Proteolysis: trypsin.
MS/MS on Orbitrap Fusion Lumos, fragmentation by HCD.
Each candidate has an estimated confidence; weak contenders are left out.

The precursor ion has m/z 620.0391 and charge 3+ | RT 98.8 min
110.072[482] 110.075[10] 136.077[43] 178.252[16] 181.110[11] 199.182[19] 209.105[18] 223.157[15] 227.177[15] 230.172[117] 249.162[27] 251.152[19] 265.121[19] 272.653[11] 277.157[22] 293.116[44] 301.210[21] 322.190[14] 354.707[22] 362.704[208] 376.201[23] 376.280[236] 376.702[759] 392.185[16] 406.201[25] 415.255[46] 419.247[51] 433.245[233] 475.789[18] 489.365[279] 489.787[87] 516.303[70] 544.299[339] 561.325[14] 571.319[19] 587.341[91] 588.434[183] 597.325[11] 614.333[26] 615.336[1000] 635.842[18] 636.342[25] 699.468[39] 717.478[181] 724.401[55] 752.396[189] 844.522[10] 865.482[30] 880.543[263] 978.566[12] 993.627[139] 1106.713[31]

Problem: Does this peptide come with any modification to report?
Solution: Yes: a TMT 6/10/11-plex tag on the N-terminus and a TMT 6/10/11-plex tag on K12.

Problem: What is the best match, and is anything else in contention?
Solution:
1. (tmt)-ANEAHLLYEVLK(tmt) 99%

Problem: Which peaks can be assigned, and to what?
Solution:
376.280 → y1
489.365 → y2
588.434 → y3
717.478 → y4
880.543 → y5
993.627 → y6
1106.713 → y7
301.210 → b1
415.255 → b2
544.299 → b3
615.336 → b4
752.396 → b5
376.702 → b5++
865.482 → b6
433.245 → b6++
978.566 → b7
489.787 → b7++
571.319 → b8++
635.842 → b9++
699.468 → y4-H2O
597.325 → b4-H2O
516.303 → a3
587.341 → a4
724.401 → a5
181.110 → AH-CO internal
199.182 → LL-CO internal
209.105 → AH internal
223.157 → HL-CO internal
227.177 → LL internal
249.162 → LY-CO internal
251.152 → HL internal
265.121 → YE-CO internal
277.157 → LY internal
293.116 → YE internal
322.190 → AHL internal
392.185 → YEV internal
406.201 → LYE internal
110.072 → imm(H)
136.077 → imm(Y)
230.172 → whole tag
636.342 → b9++ 13C

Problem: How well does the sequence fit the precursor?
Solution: Calculation gives m/z 620.0328, hence an error of +10.2 ppm.

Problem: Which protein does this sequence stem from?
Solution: RQC P-site tRNA stabilizing factor (rqcP, B8FZC2), residues 69 to 80.